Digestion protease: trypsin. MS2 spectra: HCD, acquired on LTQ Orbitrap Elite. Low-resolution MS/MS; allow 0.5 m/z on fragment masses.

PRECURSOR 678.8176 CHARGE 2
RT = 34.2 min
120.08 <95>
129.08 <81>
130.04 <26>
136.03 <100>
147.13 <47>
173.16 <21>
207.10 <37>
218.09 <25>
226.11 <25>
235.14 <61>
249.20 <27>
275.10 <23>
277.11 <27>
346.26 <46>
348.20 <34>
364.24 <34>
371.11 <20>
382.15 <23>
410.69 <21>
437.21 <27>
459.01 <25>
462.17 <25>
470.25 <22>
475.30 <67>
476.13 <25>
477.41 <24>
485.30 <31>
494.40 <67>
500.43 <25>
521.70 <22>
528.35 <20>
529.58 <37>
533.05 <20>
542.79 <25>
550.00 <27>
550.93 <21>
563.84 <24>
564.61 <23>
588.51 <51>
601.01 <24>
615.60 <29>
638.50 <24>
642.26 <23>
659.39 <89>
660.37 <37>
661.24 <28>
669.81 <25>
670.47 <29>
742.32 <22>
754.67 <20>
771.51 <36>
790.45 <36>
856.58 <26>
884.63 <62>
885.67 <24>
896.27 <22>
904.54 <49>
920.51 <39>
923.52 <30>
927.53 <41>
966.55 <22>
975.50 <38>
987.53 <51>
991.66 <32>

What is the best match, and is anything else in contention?
FSM[+15.9949]ANMAIEAGAK
Confidence: 98%

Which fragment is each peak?
y1 at 147.13; a2 at 207.10; y2 at 218.09; b2 at 235.14; y3 at 275.10; y4 at 346.26; b3-H2O at 364.24; b3 at 382.15; y5 at 475.30; y5 isotope at 476.13; y6 at 588.51; y7 at 659.39; y7 isotope at 660.37; parent-H2O 2+ at 669.81; y8 at 790.45; y9 at 904.54; y10 at 975.50

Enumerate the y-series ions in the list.
y1, y2, y3, y4, y5, y6, y7, y8, y9 and y10.